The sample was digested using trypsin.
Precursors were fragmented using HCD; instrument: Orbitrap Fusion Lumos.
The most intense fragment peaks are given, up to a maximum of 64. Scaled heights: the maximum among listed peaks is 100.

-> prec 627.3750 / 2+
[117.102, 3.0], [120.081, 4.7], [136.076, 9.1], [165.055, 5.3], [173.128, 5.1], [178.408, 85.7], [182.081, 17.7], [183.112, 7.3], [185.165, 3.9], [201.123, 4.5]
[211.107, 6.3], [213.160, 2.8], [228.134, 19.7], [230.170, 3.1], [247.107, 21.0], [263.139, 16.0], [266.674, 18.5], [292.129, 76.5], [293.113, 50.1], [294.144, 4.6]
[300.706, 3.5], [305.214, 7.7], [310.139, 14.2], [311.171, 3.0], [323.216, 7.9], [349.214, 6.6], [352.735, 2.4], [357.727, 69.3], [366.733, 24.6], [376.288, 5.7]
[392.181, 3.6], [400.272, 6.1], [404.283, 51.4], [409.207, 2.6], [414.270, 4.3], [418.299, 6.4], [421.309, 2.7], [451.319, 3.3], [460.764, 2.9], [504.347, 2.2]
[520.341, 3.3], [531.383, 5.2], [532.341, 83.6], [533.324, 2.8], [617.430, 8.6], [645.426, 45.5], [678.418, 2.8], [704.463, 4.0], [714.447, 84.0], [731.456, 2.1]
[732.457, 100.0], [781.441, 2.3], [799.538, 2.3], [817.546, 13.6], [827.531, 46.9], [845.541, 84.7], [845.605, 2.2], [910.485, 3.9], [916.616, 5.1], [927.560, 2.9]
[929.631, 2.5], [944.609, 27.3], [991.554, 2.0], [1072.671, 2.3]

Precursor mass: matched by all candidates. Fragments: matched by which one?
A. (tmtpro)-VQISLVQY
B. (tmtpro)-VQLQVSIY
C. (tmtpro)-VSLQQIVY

Candidate A. In terms of matched b and y ions, the counts are 10 for A, 5 for B and 4 for C.

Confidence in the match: very high, 99%
Assigned peaks:
| m/z | ion |
|---|---|
| 182.08 | y1 |
| 310.14 | y2 |
| 409.21 | y3 |
| 404.28 | b1 |
| 532.34 | b2 |
| 645.43 | b3 |
| 732.46 | b4 |
| 845.54 | b5 |
| 944.61 | b6 |
| 1072.67 | b7 |
| 292.13 | y2-H2O |
| 293.11 | y2-NH3 |
| 392.18 | y3-NH3 |
| 714.45 | b4-H2O |
| 827.53 | b5-H2O |
| 376.29 | a1 |
| 504.35 | a2 |
| 617.43 | a3 |
| 704.46 | a4 |
| 817.55 | a5 |
| 916.62 | a6 |
| 173.13 | internal IS-CO |
| 183.11 | internal IS-H2O |
| 185.17 | internal LV-CO |
| 201.12 | internal IS |
| 213.16 | internal LV |
| 228.13 | internal VQ |
| 136.08 | immonium Y |
| 305.21 | whole tag |